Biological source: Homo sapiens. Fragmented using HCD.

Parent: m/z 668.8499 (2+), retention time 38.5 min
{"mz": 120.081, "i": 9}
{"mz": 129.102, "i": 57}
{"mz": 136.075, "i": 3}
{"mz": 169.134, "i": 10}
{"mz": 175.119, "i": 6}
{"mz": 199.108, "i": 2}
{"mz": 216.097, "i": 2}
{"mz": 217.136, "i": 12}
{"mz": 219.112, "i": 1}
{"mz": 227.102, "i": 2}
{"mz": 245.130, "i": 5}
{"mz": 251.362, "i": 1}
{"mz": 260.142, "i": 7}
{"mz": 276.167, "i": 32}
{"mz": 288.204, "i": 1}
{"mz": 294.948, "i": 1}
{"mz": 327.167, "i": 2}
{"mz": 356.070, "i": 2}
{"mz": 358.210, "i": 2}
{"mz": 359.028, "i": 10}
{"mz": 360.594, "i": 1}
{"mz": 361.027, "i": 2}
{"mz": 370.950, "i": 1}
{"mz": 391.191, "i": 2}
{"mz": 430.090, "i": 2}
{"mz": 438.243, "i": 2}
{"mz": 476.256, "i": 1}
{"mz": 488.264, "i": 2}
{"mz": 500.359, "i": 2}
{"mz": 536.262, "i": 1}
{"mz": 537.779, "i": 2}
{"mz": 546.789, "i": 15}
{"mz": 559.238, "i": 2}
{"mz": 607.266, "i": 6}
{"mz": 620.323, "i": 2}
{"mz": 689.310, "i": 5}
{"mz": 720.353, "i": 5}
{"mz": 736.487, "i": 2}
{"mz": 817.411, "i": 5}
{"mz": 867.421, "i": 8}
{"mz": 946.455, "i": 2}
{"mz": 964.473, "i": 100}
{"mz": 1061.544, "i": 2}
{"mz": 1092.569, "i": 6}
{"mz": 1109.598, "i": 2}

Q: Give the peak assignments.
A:
175.119 y1 +R
276.167 y2 +T
391.191 y3 +D
607.266 y5 +SE
720.353 y6 +L
867.421 y7 +F
964.473 y8 +P
1092.569 y9 +K
546.789 y9^2
245.130 b2 +LM
946.455 y8-H2O
537.779 y9-H2O^2
217.136 a2
260.142 int(MK)
358.210 int(PFL)
689.310 int(PFLSED)
120.081 imm F

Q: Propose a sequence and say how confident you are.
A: {"LMKPFLSEDTR": "secure"}